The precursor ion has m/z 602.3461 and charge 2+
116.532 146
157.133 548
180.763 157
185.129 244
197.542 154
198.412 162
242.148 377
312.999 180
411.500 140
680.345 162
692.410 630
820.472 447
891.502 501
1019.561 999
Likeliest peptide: AIGAAQGVVYVR
Estimated probability: 0.90
PTMs: none | Theoretical neutral mass: 1202.6772 Da | Mass error: +0.4 ppm | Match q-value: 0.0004 | Order not fixed by the main ion series: A1-I2, G7-R12
Annotation: {"y10": 1019.56, "y6": 692.41, "a2": 157.13, "y8": 891.50, "y7": 820.47, "b3": 242.15, "b2": 185.13}

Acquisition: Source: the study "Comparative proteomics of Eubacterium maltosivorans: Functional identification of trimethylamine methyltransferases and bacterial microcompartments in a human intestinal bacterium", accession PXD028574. organism=Eubacterium maltosivorans. The sample: material: cells; medium: basal medium with 2.5 g/L peptone and 2.5 g/L yeast extract; time: late exponential phase. Digestion of the proteins employed trypsin. Recorded with HCD fragmentation (instrument: Orbitrap Exploris 480).